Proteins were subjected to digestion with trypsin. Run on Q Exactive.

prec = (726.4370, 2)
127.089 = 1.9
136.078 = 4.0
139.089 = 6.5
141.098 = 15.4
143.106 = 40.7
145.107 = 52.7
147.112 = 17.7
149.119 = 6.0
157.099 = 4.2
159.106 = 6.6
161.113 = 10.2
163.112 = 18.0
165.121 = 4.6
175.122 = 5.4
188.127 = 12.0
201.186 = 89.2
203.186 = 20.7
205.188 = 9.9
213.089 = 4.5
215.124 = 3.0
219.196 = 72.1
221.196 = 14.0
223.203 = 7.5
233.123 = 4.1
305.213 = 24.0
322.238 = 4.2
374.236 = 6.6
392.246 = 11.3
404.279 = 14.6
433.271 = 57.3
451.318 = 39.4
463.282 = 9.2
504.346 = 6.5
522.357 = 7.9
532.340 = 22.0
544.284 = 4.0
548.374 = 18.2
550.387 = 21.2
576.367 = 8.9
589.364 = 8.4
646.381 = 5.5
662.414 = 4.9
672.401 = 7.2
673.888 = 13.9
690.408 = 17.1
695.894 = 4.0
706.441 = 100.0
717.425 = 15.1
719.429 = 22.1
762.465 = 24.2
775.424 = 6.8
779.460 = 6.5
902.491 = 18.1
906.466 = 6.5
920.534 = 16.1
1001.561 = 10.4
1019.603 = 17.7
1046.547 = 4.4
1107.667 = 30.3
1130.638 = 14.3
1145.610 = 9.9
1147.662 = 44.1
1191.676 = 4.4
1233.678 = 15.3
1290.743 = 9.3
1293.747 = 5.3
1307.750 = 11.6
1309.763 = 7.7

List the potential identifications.
[iTRAQ8plex]-QVGTPDVK[iTRAQ8plex]
Confidence: firm

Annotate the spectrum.
433.27 -> b1 | 451.32 -> y1 | 762.47 -> y4 | 305.21 -> intact tag | 532.34 -> b2 | 550.39 -> y2 | 902.49 -> b6 | 1019.60 -> y7 | 690.41 -> b4 | 920.53 -> y6 | 1001.56 -> b7 | 589.36 -> b3 | 672.40 -> b4-H2O | 504.35 -> a2 | 662.41 -> a4

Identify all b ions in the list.
b1, b2, b3, b4, b6 and b7.

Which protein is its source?
Putative Rhodanese-like domain-containing protein (Lalb_Chr17g0342481, A0A6A4P2Z0, Lupinus albus), residues 164 to 171; it is shared, with other genes numbering 1.